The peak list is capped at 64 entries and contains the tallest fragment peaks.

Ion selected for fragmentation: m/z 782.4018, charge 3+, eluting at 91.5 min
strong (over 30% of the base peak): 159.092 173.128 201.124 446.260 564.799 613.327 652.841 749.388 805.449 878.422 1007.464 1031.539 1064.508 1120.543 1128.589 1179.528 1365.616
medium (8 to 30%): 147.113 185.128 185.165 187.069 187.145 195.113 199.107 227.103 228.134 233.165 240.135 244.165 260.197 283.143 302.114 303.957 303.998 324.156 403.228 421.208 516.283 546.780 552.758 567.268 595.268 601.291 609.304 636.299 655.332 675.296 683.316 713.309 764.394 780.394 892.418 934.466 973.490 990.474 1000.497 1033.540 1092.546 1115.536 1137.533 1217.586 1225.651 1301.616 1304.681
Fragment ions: 147.11: y1; 446.26: y4; 805.45: y7; 403.23: y7(2+); 1031.54: y9; 516.28: y9(2+); 1128.59: y10; 564.80: y10(2+); 1225.65: y11; 613.33: y11(2+); 595.27: b4; 1007.46: b8; 1120.54: b9; 1217.59: b10; 609.30: b10(2+); 283.14: a2; 567.27: a4; 1092.55: a9; 173.13: int IS-CO; 195.11: int PP; 199.11: int PT; 201.12: int IS; 227.10: int PE; 324.16: int PPE; 421.21: int PPPE
Putative IDs:
1. FYFHPISDLPPPEPYVPTTK, 90%
Mass error: +2.4 ppm
Intensity explained: 56%
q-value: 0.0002
Taxon: Bos taurus
Order taken from the database: F1-H4, P5-D8, P12-E13, P14-V16, P17-T19

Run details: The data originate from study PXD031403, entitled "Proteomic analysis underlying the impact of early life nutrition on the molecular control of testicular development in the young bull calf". Sample organism: Bos taurus. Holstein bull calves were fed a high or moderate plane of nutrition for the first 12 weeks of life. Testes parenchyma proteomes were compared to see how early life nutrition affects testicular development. The sample: material: testes parenchyma. The protease here was trypsin. Data were collected with HCD fragmentation on Q Exactive.